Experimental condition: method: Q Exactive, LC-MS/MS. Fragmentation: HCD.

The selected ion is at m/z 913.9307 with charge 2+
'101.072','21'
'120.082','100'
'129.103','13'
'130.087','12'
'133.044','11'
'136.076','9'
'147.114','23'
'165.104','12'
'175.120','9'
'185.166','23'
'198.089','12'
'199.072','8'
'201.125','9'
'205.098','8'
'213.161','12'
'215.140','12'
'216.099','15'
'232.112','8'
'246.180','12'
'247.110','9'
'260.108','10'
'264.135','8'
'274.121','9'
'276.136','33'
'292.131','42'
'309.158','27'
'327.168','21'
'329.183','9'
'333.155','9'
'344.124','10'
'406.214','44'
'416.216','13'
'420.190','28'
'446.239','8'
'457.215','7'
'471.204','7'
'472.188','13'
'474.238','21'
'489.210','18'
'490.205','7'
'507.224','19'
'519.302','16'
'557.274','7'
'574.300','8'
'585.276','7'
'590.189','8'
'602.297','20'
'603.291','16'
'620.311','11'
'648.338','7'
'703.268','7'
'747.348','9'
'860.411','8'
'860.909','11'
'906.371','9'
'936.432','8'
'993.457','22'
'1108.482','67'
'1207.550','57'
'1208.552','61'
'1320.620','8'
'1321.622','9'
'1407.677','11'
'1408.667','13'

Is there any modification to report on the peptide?
Yes, the peptide has deamidation on N8, carbamidomethylation on C10 and carbamidomethylation on C14.

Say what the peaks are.
147.114 (y1 +K), 246.180 (y2 +V), 406.214 (y3 +C(cam)), 519.302 (y4 +I), 648.338 (y5 +E), 936.432 (y7 +C(cam)Q), 993.457 (y8 +G), 1108.482 (y9 +N(deam)), 1207.550 (y10 +V), 1320.620 (y11 +I), 1407.677 (y12 +S), 292.131 (b3 +SGF), 420.190 (b4 +Q), 507.224 (b5 +S), 620.311 (b6 +I), 129.103 (y1-18), 130.087 (y1-17), 274.121 (b3-18), 489.210 (b5-18), 602.297 (b6-18), 603.291 (b6-17), 264.135 (a3), 185.166 (int(IV-28)), 198.089 (int(QS-18)), 201.125 (int(SI)), 205.098 (int(GF)), 213.161 (int(IV)), 216.099 (int(QS)), 232.112 (int(C(cam)V-28)), 260.108 (int(C(cam)V)), 276.136 (int(FQ)), 329.183 (int(QSI)), 333.155 (int(GFQ)), 101.072 (immonium Q), 120.082 (immonium F), 133.044 (immonium C(cam)), 1208.552 (y10 isotope), 1321.622 (y11 isotope)

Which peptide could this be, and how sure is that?
SGFQSIVN(deam)GC(cam)QEIC(cam)VK [99%]

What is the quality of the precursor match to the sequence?
From the calculated m/z, 913.9242, an error of +7.1 ppm follows.

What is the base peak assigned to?
The ion observed at m/z 120.082 is immonium F. It represents the immonium ion of phenylalanine.

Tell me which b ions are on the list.
b3, b4, b5 and b6.